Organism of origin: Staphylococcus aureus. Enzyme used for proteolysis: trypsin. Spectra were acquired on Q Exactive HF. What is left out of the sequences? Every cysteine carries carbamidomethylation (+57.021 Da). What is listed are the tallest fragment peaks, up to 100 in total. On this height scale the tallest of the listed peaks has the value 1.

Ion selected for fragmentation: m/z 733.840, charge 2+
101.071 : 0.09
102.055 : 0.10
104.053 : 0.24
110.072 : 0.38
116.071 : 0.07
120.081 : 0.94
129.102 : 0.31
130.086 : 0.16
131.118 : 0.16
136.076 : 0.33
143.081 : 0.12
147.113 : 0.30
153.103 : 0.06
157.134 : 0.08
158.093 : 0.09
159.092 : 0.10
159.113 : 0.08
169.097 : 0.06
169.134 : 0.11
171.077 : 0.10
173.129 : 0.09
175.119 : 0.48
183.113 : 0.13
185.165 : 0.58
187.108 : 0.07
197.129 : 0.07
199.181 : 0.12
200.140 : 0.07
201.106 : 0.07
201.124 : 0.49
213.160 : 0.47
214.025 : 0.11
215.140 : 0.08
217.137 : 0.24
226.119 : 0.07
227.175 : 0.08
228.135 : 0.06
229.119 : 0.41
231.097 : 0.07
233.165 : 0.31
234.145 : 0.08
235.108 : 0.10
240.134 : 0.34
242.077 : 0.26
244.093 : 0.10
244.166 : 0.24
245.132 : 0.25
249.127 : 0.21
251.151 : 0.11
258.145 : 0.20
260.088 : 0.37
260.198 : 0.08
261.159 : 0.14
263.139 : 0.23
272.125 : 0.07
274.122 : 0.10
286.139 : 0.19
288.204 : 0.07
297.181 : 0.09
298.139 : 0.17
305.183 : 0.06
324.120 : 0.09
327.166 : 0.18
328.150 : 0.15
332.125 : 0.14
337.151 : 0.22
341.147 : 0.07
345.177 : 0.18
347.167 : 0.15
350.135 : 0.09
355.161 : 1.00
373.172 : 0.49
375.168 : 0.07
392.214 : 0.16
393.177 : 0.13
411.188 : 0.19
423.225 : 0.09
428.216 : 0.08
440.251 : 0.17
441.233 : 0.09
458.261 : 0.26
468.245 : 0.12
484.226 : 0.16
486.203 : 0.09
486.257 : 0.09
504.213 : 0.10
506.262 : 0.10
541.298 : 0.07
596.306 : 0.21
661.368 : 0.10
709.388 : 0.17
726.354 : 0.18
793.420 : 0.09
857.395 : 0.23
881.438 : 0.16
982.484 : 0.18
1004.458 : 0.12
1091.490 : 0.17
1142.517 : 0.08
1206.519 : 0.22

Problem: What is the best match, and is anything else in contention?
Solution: IFDSFMELHGDR
Assignment confidence: almost certain, 99%
Lower-ranked matches: none found

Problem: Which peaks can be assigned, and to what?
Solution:
  102.055 E immonium
  104.053 M immonium
  110.072 H immonium
  120.081 F immonium
  158.093 y1-NH3
  175.119 y1
  233.165 a2
  261.159 b2
  332.125 internal FDS-H2O
  347.167 y3
  350.135 internal FDS
  355.161 y6-NH3++
  484.226 y4
  726.354 y6
  857.395 y7
  1004.458 y8
  1091.490 y9
  1206.519 y10

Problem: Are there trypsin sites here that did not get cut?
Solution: None were missed.

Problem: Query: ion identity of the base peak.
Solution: The peak at m/z 355.161 comes from y6-NH3++, that is, the last 6 residues (ELHGDR), charge 2+ after loss of ammonia.

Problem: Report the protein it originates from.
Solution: Acetyl-coenzyme A carboxylase carboxyl transferase subunit alpha (accA, Q99TG3), residues 75 to 86.

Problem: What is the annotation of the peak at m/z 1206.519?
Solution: At m/z 1206.519 the ion is y10, which denotes the last 10 residues (DSFMELHGDR), charge 1+.